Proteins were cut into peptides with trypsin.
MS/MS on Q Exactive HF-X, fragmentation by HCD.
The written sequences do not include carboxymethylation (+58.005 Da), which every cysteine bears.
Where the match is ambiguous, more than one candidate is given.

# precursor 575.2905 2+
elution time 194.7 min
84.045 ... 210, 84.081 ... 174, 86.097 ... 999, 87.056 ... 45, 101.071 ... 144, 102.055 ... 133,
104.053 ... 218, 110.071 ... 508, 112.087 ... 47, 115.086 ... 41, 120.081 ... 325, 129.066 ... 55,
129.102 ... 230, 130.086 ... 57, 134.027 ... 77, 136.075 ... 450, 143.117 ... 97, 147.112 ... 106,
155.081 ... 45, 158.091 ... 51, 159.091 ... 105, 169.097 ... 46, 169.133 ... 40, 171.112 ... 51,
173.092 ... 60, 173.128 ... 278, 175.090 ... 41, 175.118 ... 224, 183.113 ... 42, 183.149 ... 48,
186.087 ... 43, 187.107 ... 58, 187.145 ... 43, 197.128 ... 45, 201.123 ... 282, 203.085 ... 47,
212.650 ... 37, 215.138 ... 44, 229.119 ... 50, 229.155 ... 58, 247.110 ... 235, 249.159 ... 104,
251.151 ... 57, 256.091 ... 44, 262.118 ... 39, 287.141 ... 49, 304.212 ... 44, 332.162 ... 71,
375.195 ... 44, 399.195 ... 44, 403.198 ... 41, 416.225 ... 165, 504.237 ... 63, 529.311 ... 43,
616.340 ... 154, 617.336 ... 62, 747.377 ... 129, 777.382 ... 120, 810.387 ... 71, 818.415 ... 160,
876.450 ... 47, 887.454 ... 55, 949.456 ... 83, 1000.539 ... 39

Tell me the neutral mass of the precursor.
From (m/z − 1.00728) × 2 we get 1148.566 Da.

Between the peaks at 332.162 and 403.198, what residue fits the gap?
The gap equals 71.036 and corresponds to alanine (A), which has a residue mass of 71.037.

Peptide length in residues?
11 amino acid residues.

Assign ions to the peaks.
y1 +R: 175.118
y4 +PGS: 416.225
y5 +L: 529.311
y6 +S: 616.340
y7 +M: 747.377
y8 +A: 818.415
y9 +M: 949.456
b2 +SL: 201.123
b3 +M: 332.162
b4 +A: 403.198
y1-NH3: 158.091
y4-NH3: 399.195
b2-H2O: 183.113
a2: 173.128
imm(L/I): 86.097
imm(M): 104.053
imm(R-NH3): 112.087

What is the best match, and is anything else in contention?
* SLMAMSLPGSR: 99%

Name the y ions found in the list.
y1, y4, y5, y6, y7, y8 and y9.

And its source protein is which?
RAD21 cohesin complex component like 1 (RAD21L1, F7HZM5, Callithrix jacchus), residues 43 to 53.

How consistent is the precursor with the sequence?
The error is -1.5 ppm relative to the theoretical m/z of 575.2914.

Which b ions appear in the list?
b2, b3 and b4.